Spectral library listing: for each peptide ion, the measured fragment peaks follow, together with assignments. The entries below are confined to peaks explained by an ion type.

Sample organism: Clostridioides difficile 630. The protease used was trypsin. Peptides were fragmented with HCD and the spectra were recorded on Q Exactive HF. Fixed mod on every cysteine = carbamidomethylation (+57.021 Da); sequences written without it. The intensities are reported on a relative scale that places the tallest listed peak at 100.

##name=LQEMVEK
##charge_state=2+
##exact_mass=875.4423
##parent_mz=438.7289
	(104.053 10) [Imm-M]
	(129.103 44) [y1-H2O]
	(130.087 30) [y1-NH3]
	(147.113 52) [y1]
	(203.121 5) [int. MV-CO]
	(225.124 33) [b2-NH3]
	(229.118 15) [int. VE]
	(231.115 10) [int. MV]
	(233.095 16) [int. EM-CO]
	(242.150 47) [b2]
	(258.109 13) [int. QE]
	(258.145 66) [y2-H2O]
	(261.090 41) [int. EM]
	(276.155 73) [y2]
	(342.148 16) [int. EMV-H2O]
	(360.158 17) [int. EMV]
	(371.141 5) [int. QEM-H2O]
	(371.193 6) [b3]
	(373.181 18) [y6-H2O^2+]
	(375.223 45) [y3]
	(389.149 18) [int. QEM]
	(488.217 5) [int. QEMV]
	(506.265 44) [y4]
	(617.297 36) [y5-H2O]
	(635.308 100) [y5]
	(745.356 21) [y6-H2O]
	(746.342 94) [y6-NH3]
	(763.365 47) [y6]
$$$$
Est. probability: 0.99